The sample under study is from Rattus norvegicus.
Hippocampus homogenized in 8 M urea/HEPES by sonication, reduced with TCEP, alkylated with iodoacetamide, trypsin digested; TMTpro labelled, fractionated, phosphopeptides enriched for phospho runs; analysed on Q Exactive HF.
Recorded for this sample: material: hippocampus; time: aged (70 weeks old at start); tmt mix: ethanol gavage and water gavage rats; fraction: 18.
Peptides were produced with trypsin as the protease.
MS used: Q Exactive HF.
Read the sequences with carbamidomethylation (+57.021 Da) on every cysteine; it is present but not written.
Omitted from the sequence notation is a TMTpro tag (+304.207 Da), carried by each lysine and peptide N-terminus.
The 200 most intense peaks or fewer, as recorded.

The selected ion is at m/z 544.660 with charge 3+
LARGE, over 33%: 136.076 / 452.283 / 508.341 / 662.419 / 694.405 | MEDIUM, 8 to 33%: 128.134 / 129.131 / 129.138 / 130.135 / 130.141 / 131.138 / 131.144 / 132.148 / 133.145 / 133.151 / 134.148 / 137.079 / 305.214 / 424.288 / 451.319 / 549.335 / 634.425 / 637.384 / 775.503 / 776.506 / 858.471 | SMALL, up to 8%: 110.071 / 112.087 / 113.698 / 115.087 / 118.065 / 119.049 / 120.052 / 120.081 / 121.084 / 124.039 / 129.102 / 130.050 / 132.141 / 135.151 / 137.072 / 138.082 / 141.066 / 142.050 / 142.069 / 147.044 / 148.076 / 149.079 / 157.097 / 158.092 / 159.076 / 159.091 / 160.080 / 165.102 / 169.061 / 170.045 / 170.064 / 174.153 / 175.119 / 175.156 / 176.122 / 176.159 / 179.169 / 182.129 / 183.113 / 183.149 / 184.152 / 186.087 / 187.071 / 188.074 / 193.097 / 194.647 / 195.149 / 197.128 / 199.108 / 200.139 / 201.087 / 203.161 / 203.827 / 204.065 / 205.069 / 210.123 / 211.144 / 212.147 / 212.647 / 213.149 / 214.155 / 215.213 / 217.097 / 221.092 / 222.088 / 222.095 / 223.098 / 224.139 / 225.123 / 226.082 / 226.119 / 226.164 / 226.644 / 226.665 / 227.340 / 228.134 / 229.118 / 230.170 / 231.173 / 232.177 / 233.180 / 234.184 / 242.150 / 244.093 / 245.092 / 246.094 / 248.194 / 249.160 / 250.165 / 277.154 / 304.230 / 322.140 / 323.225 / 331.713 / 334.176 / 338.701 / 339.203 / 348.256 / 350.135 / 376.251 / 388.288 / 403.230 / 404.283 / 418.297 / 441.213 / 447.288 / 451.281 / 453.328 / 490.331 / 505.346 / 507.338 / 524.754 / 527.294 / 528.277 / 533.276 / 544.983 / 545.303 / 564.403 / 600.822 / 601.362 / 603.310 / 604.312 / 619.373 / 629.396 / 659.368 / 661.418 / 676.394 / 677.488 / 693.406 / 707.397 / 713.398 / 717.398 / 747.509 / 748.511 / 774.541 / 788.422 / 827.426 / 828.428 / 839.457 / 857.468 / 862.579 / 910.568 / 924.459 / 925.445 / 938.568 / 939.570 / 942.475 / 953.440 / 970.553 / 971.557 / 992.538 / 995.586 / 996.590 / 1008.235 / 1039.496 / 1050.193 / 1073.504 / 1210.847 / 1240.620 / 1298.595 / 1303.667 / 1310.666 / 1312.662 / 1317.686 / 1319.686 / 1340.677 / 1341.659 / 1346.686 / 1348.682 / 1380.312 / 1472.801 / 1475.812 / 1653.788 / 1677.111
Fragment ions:
y1 +K 451.319
y1++ 226.164
y2 +G 508.341
y3 +E 637.384
y4 +G 694.405
y5 +Y 857.468
y6 +I 970.553
b1 +F 452.283
b2 +P 549.335
b3 +L 662.419
b4 +I 775.503
b5 +Y 938.568
b6 +G 995.586
y2-H2O 490.331
y3-H2O 619.373
y4-H2O 676.394
y4-H2O++ 338.701
y5-H2O 839.457
a1 424.288
a3 634.425
a4 747.509
a5 910.568
internal GE-CO 159.076
internal GE-H2O 169.061
internal PL-CO 183.149
internal GE 187.071
internal YG-CO 193.097
internal PL 211.144
internal YG 221.092
internal GEG-H2O 226.082
internal GEG 244.093
internal IY-CO 249.160
internal IY 277.154
internal IYG 334.176
internal YGE 350.135
immonium F 120.081
immonium Y 136.076
whole tag 305.214
reporter ion 128.134
reporter ion 129.131
reporter ion 129.138
reporter ion 130.135
reporter ion 130.141
reporter ion 131.138
reporter ion 131.144
reporter ion 132.141
reporter ion 132.148
reporter ion 133.145
reporter ion 133.151
reporter ion 134.148
reporter ion 135.151
immonium F 13C 121.084
immonium Y 13C 137.079
immonium Y 13C2 138.082
internal GE-CO 13C 160.080
internal GE-H2O 13C 170.064
internal PL-CO 13C 184.152
internal GE 13C 188.074
internal PL 13C 212.147
internal YG 13C 222.095
internal YG 13C2 223.098
y1++ 13C 226.665
Likeliest peptide: FPLIYGEGK
Estimated probability: 99%
PTMs: only the fixed ones; Monoisotopic mass: 1630.9580 Da; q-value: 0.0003; Source protein: Protein phosphatase 1H (Ppm1h, Q5M821); Protein's organism: Rattus norvegicus; Order not shown by the fragments: none